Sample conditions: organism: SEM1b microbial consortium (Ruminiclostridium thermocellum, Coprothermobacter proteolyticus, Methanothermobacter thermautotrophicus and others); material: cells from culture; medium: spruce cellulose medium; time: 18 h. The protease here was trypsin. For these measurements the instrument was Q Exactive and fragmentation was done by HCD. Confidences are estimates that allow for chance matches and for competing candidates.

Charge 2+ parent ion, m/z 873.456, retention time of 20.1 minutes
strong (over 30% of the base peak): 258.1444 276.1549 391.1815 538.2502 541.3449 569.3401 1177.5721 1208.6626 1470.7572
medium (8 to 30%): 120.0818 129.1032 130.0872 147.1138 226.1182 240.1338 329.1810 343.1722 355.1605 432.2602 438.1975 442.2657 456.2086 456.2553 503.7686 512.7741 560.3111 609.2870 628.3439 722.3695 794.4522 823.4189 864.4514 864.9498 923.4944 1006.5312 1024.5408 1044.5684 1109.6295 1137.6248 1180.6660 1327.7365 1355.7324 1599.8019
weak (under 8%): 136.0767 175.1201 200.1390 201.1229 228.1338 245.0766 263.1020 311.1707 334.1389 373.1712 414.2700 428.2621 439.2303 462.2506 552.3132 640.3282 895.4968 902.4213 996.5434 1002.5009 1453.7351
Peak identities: 147.11 (y1+), 276.15 (y2+), 391.18 (y3+), 538.25 (y4+), 609.29 (y5+), 722.37 (y6+), 823.42 (y7+), 1177.57 (y10+), 343.17 (b3+), 456.26 (b4+), 569.34 (b5+), 794.45 (b7+), 923.49 (b8+), 462.25 (b8++), 1024.54 (b9+), 512.77 (b9++), 1137.62 (b10+), 1208.66 (b11+), 1355.73 (b12+), 1470.76 (b13+), 1599.80 (b14+), 129.10 (y1-H2O+), 130.09 (y1-NH3+), 258.14 (y2-H2O+), 373.17 (y3-H2O+), 439.23 (b4-NH3+), 552.31 (b5-NH3+), 1006.53 (b9-H2O+), 503.77 (b9-H2O++), 560.31 (b10-H2O++), 1453.74 (b13-NH3+), 428.26 (a4+), 541.34 (a5+), 895.50 (a8+), 996.54 (a9+), 1109.63 (a10+), 1180.67 (a11+), 1327.74 (a12+), 864.45 (parent-H2O++), 864.95 (parent-NH3++), 226.12 (internal-PQ), 245.08 (internal-DE), 263.10 (internal-FD), 334.14 (internal-AFD), 355.16 (internal-PQE), 456.21 (internal-PQET), 640.33 (internal-PQETLA), 120.08 (Imm-F)
What it could be: {"RGEIIPQETLAFDEK": "99%"}
PTMs: none
Theoretical neutral mass: 1744.8996 Da
Share of listed intensity explained: 87%
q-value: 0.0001
Source protein: Aspartyl/glutamyl-tRNA(Asn/Gln) amidotransferase subunit B (gatB, B5Y6U9)
Position in protein: 240-254
Organism: Coprothermobacter proteolyticus
Neutral mass: 1744.897 Da
Stretches of unproven order: R1-E3, P6-Q7